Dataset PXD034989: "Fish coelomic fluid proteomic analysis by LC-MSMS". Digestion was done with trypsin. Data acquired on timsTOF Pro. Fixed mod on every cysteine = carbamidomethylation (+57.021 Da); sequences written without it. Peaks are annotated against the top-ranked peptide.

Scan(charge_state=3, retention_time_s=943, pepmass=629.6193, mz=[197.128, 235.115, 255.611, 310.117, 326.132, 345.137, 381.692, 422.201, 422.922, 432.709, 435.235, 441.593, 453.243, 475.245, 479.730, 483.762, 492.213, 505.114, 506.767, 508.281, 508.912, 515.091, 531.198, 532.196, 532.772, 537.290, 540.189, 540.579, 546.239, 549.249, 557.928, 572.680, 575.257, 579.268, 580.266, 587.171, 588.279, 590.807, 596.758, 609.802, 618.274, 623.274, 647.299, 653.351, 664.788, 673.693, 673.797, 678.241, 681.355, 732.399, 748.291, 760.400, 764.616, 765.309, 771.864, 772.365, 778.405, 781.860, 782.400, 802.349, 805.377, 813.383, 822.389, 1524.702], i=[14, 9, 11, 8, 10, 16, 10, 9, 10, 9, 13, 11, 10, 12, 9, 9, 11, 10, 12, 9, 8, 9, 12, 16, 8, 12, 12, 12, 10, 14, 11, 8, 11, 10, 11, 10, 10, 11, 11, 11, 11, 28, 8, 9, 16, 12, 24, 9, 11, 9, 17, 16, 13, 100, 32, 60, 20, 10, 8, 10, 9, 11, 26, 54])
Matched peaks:
y4 531.198
y6 +PH 765.309
y10++ 623.274
y11++ +T 673.797
y13++ +PV 771.864
y14++ +T 822.389
b3 +DQT 345.137
y6-NH3 748.291
y9-NH3++ 546.239
y11-H2O++ 664.788
y13-H2O 1524.702
y14-H2O++ 813.383
int. PVTH 435.235
int. THTL 453.243
y13++ iso1 772.365
Assignment: DQTPVTHTLEPHHCSQ [highly likely]
Modified residues: only the fixed ones
Share of listed intensity explained: 45%
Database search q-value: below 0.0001
Precursor neutral mass: 1885.836 Da